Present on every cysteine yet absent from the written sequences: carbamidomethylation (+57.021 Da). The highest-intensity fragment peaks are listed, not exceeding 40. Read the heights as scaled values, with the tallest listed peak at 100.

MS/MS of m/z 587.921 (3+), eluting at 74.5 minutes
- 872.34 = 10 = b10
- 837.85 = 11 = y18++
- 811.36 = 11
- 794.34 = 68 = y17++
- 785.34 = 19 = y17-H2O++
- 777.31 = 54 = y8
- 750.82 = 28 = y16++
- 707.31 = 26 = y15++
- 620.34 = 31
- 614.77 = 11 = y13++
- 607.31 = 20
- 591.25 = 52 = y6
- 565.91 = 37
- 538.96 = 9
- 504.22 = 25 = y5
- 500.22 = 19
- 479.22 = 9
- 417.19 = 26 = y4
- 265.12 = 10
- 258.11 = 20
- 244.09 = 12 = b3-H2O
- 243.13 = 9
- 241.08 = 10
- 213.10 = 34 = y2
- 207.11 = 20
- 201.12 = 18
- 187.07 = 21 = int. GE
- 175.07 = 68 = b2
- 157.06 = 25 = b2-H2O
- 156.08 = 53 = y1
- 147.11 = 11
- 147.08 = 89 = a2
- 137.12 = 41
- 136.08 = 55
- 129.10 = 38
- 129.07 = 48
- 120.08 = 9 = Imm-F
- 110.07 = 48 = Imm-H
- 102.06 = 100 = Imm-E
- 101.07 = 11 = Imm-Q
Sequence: SSSSGQHGSGLGESSGFGH, very strong
PTMs: none
Matched intensity: 66%
Protein: Hornerin (HRNR, Q86YZ3)
Observed mass: 1760.741 Da
Stretches of unproven order: G5-Q6, H7-G10, G12-E13, G16-F17

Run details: Sample species: Homo sapiens. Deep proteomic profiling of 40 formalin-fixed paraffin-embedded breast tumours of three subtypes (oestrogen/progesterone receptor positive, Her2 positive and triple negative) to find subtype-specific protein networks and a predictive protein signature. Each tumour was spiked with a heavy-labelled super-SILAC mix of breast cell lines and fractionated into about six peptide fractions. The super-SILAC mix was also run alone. Experimental condition: material: breast tumour tissue (FFPE) spiked with super-SILAC mix. The fragments were produced by HCD.